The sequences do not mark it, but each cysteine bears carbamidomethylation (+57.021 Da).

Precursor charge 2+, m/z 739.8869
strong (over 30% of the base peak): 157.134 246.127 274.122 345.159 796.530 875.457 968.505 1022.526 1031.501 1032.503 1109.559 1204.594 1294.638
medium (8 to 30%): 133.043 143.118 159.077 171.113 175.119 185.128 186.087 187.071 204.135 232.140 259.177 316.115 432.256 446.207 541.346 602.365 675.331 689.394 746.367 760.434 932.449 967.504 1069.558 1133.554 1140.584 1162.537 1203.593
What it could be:
1. AIGQSFDASGLGSLR [confident]
Monoisotopic mass: 1477.7525 Da
Mass error: +4.6 ppm
Share of listed intensity explained: 32%
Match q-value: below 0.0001
Neutral mass: 1477.759 Da
Stretches of unproven order: A1-I2, G3-Q4, G10-L11, G12-L14
Marked peaks: 1109.559 -> y11; 157.134 -> a2; 875.457 -> y9; 1294.638 -> y13; 1022.526 -> y10; 185.128 -> b2; 689.394 -> y7; 760.434 -> y8; 602.365 -> y6; 432.256 -> y4; 175.119 -> y1
Probable second peptide in the scan: CIATPDM(+15.99)MPLVGR, 2+, precursor 738.85. Ions: 232.140 -> y2; 274.122 -> b2; 345.159 -> b3; 446.207 -> b4; 541.346 -> y5; 1031.501 -> y9; 1203.593 -> y11

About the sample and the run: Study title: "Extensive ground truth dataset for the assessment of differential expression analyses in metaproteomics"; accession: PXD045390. Digestion protease: trypsin. Spectra from Orbitrap Exploris 480, fragmentation method HCD.